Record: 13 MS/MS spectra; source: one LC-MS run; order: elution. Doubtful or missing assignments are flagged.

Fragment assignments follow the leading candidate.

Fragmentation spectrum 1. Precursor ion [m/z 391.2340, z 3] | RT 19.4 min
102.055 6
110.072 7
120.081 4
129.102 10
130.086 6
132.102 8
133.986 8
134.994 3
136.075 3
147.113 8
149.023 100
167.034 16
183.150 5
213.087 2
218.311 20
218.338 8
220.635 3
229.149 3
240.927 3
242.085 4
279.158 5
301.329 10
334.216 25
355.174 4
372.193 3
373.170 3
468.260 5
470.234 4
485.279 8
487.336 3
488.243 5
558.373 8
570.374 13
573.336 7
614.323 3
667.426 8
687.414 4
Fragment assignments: 102.055 (immonium E); 129.102 (y1-H2O); 130.086 (y1-NH3); 147.113 (y1); 355.174 (b3-NH3); 372.193 (b3); 468.260 (b4-NH3); 485.279 (b4); 487.336 (y4); 558.373 (y5); 614.323 (b5); 687.414 (y6)
Best candidate: QRSLEAARLK
How sure: 90%
Next best: n/a
Molecular formula: C49H90N18O15
Precursor mass error: -2.7 ppm
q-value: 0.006
Order not shown by the fragments: Q1-S3, A7-L9

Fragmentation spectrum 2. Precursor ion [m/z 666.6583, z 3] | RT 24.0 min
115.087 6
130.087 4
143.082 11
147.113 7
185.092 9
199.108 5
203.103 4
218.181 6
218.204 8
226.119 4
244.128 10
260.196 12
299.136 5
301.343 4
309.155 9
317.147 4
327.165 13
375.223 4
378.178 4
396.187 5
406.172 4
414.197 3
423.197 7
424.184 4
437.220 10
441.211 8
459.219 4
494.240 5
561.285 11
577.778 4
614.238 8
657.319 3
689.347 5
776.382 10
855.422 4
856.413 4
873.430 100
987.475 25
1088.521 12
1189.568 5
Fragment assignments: nothing assigned
Best candidate: unknown

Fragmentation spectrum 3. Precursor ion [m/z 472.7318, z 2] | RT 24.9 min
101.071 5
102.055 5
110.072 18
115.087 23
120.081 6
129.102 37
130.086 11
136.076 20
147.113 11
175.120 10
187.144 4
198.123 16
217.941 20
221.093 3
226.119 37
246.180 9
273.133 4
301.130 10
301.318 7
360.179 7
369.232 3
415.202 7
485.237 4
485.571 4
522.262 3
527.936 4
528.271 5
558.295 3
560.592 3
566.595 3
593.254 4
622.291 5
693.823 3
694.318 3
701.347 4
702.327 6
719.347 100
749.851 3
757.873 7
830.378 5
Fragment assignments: nothing assigned
Best candidate: no peptide assigned

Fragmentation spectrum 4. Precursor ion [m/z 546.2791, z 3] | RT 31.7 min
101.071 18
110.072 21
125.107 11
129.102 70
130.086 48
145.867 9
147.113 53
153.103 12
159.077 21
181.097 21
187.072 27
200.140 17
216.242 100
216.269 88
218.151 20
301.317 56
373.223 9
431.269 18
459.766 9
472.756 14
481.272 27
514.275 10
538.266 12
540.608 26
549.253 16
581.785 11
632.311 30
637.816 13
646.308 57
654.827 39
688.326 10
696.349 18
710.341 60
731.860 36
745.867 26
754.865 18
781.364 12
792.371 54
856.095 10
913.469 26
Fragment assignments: nothing assigned
Best candidate: unidentified

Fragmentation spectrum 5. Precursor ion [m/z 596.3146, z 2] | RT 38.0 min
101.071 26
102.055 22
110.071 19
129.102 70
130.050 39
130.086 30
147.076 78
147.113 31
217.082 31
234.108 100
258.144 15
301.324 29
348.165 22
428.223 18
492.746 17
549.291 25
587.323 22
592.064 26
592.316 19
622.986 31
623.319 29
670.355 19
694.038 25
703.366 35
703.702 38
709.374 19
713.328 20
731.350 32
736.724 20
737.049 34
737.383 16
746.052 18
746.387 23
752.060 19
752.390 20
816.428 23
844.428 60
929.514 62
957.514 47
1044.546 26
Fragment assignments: 129.102 (y1-H2O); 130.086 (y1-NH3); 147.113 (y1); 703.366 (a7); 731.350 (b7)
Best candidate: NTLDSISSNIK
How sure: 40%
Next best: none of these (60%)

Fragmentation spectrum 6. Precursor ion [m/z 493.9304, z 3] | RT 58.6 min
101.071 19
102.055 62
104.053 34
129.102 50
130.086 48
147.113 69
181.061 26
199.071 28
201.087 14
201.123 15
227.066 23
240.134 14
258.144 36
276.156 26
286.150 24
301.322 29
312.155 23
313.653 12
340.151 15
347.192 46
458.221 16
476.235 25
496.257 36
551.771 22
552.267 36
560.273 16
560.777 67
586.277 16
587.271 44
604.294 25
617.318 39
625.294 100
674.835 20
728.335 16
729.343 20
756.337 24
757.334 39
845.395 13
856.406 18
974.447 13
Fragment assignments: nothing assigned
Best candidate: unidentified

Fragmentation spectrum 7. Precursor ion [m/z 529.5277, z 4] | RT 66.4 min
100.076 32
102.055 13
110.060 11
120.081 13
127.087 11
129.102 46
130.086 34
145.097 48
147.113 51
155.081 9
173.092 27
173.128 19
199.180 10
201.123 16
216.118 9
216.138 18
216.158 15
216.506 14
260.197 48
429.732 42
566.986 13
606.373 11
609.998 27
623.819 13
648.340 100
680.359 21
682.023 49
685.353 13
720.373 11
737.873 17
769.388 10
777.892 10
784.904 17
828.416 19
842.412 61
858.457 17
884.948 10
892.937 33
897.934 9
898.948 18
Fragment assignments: 102.055 (immonium E); 129.102 (y1-H2O); 130.086 (y1-NH3); 145.097 (a2); 147.113 (y1); 155.081 (b2-H2O); 173.092 (b2); 260.197 (y2); 566.986 (y14 3+); 606.373 (y10 2+); 609.998 (y15 3+); 648.340 (y16 3+); 682.023 (y17 3+)
Best candidate: ATDETDRDIIREPLTELK
How sure: 90%
Next best: n/a
Molecular formula: C89H151N25O34
Precursor mass error: -1.8 ppm
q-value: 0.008
Order not shown by the fragments: T5-D8, I9-E16

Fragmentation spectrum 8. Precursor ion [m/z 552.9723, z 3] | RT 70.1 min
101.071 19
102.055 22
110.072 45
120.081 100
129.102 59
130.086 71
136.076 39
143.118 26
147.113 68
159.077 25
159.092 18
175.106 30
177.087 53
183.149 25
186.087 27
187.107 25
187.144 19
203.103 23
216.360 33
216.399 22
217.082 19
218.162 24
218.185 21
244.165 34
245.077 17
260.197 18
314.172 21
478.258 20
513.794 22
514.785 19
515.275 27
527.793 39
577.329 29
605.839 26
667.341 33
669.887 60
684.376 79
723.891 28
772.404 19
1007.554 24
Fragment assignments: nothing assigned
Best candidate: no reliable match

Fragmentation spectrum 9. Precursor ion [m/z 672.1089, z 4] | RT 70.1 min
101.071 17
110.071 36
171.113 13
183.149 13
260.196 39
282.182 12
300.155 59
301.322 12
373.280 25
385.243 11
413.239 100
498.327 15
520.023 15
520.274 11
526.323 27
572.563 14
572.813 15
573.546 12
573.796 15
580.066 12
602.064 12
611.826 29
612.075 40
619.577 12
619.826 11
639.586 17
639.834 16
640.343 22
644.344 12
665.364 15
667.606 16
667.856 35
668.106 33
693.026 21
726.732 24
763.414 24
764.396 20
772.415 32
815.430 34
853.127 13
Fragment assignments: nothing assigned
Best candidate: no confident match

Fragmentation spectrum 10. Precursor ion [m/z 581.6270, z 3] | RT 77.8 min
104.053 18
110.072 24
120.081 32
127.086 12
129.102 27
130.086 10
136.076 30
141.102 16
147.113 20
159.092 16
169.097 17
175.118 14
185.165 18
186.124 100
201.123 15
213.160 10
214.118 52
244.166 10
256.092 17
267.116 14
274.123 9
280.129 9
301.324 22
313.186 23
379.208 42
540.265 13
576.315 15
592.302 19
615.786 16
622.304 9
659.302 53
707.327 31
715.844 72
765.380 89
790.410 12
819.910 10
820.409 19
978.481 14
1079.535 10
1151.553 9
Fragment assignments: nothing assigned
Best candidate: none found

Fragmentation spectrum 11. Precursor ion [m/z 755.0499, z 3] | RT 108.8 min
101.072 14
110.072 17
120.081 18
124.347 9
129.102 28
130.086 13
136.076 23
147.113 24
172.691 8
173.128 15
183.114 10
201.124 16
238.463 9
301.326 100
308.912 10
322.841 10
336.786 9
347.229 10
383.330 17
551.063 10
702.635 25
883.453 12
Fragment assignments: nothing assigned
Best candidate: not identified

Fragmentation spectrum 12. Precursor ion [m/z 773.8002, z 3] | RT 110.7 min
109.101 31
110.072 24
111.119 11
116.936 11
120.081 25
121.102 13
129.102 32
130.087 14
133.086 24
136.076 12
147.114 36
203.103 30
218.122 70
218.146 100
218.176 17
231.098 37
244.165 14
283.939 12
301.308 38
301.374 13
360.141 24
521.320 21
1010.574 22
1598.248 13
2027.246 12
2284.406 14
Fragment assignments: nothing assigned
Best candidate: none found

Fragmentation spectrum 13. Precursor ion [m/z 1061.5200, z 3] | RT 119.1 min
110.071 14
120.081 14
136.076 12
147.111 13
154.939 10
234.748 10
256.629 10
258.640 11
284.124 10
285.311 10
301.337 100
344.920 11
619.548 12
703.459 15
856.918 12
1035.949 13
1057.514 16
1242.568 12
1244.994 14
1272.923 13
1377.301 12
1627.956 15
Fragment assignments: nothing assigned
Best candidate: no peptide assigned

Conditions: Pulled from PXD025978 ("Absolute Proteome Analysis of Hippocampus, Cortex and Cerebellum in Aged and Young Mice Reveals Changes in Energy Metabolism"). Organism of origin: Mus musculus. Recorded for this sample: strain: C57BL/10J; extract: SDS lysate, MED FASP LysC and trypsin digest. Digestion protease: trypsin. Fragment spectra were generated by HCD and measured on Q Exactive HF.